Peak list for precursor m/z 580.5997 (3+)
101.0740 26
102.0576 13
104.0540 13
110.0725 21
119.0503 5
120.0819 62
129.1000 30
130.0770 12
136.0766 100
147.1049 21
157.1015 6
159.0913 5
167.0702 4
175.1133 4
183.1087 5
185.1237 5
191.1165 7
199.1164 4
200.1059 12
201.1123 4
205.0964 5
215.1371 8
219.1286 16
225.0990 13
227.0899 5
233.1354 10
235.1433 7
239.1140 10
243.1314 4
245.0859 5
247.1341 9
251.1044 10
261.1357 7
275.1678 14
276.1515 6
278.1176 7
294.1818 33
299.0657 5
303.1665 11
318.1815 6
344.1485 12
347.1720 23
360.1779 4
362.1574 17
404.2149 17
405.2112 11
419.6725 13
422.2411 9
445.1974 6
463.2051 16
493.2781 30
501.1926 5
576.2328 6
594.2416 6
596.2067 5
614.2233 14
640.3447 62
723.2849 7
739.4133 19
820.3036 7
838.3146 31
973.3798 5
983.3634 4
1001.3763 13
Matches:
1) SHHTMEDYVFAQFK (99%)
Modifications: none
Monoisotopic mass: 1738.7773 Da
Intensity explained: 61%
Bonds covered: 11 of 13
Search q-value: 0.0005
Neutral mass: 1738.777 Da
Fragment annotation: [(294.1818, "y2"), (422.2411, "y3"), (493.2781, "y4"), (640.3447, "y5"), (739.4133, "y6"), (225.0990, "b2"), (362.1574, "b3"), (463.2051, "b4"), (594.2416, "b5"), (723.2849, "b6"), (838.3146, "b7"), (1001.3763, "b8"), (501.1926, "b8++"), (405.2112, "y3-NH3"), (344.1485, "b3-H2O"), (445.1974, "b4-H2O"), (576.2328, "b5-H2O"), (820.3036, "b7-H2O"), (983.3634, "b8-H2O"), (973.3798, "a8"), (239.1140, "internal-HT"), (318.1815, "internal-VFA"), (347.1720, "internal-FAQ"), (104.0540, "imm(M)"), (110.0725, "imm(H)"), (120.0819, "imm(F)"), (136.0766, "imm(Y)")]

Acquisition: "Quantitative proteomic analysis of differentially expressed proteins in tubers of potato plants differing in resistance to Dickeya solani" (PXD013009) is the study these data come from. In terms of species, the sample is from Solanum tuberosum. The sample: material: tuber tissue. The protein sample was treated with trypsin for digestion. Note that the instrument was Q Exactive.